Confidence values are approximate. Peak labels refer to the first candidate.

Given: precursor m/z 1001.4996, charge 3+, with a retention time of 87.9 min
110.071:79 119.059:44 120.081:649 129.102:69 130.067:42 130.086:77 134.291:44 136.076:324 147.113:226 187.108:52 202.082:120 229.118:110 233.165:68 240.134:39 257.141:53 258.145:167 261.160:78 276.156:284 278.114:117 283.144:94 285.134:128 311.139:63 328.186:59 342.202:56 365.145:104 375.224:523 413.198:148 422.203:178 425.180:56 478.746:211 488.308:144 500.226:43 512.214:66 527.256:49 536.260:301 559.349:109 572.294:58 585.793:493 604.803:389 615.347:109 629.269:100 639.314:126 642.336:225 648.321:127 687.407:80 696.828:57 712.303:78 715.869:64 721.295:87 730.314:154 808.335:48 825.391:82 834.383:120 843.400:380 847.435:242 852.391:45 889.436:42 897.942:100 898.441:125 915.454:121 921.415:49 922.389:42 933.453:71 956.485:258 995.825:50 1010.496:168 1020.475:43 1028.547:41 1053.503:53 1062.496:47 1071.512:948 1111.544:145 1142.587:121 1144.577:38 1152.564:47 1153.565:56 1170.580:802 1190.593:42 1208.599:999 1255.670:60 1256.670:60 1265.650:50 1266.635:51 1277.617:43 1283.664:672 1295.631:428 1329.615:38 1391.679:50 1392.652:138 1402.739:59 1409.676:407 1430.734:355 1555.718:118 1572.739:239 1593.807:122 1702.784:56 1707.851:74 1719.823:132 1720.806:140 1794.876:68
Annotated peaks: {"y1": 147.113, "y2": 276.156, "y3": 375.224, "y4": 488.308, "y5": 559.349, "y6": 687.407, "y7": 847.435, "y8": 1010.496, "y9": 1111.544, "y10": 1208.599, "y10++": 604.803, "y11": 1295.631, "y11++": 648.321, "y12": 1409.676, "y13": 1572.739, "b2": 285.134, "b4": 500.226, "b5": 629.269, "b6": 730.314, "b7": 843.400, "b7++": 422.203, "b8": 956.485, "b8++": 478.746, "b9": 1071.512, "b9++": 536.260, "b10": 1170.580, "b10++": 585.793, "b11": 1283.664, "b11++": 642.336, "b12": 1430.734, "b12++": 715.869, "b13": 1593.807, "b14": 1707.851, "b15": 1794.876, "b15++": 897.942, "y1-H2O": 129.102, "y1-NH3": 130.086, "y2-H2O": 258.145, "y2-NH3++": 130.067, "y10-H2O": 1190.593, "y11-H2O": 1277.617, "y11-H2O++": 639.314, "y12-NH3": 1392.652, "y12-NH3++": 696.828, "y13-NH3": 1555.718, "y14-NH3": 1702.784, "b6-H2O": 712.303, "b7-H2O": 825.391, "b7-H2O++": 413.198, "b9-H2O": 1053.503, "b9-H2O++": 527.256, "b10-H2O": 1152.564, "b11-H2O": 1265.650, "b11-NH3": 1266.635, "a2": 257.141, "a10": 1142.587, "a11": 1255.670, "a12": 1402.739, "precursor-NH3+++": 995.825, "internal NS": 202.082, "internal LD": 229.118, "internal LF-CO": 233.165, "internal LF": 261.160, "internal YN": 278.114, "internal FY-CO": 283.144, "internal FY": 311.139, "internal LDV": 328.186, "internal LLD": 342.202, "internal YNS": 365.145, "internal FYN": 425.180, "internal FYNS": 512.214, "internal PTYC(+57.02)QA": 721.295, "immonium H": 110.071, "immonium F": 120.081, "immonium Y": 136.076, "b15++ iso1": 898.441, "b10-H2O iso1": 1153.565, "a11 iso1": 1256.670}
Matches:
1. HFTNETLLDVLFYNSPTYC(+57.02)QAIVEK, probable, 90%
Modified residues: carbamidomethylation on C19
Chemical formula: C137H204N32O42S
Calculated monoisotopic mass: 3001.4532 Da
Bond coverage: 22 of 24
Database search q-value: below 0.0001
Observed mass: 3001.477 Da
Residues whose order the peaks leave open: H1-F2, T3-N4

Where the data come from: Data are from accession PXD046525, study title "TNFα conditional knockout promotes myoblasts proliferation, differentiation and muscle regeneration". Sample source (organism): Mus musculus. The study asks how loss of TNFα in muscle affects myoblast differentiation and which proteins in the TNFα pathway change. Primary myoblasts from floxed control and TNFα conditional knockout mice were differentiated for 2 days, and their nuclear and cytoplasmic proteins were profiled separately. Recorded for this sample: material: primary myoblasts; genotype: floxed control (Tnf flox); time: 2 days differentiation; extract: cytoplasmic protein fraction. The digestion used trypsin. Recorded with HCD fragmentation (instrument: Orbitrap Exploris 480).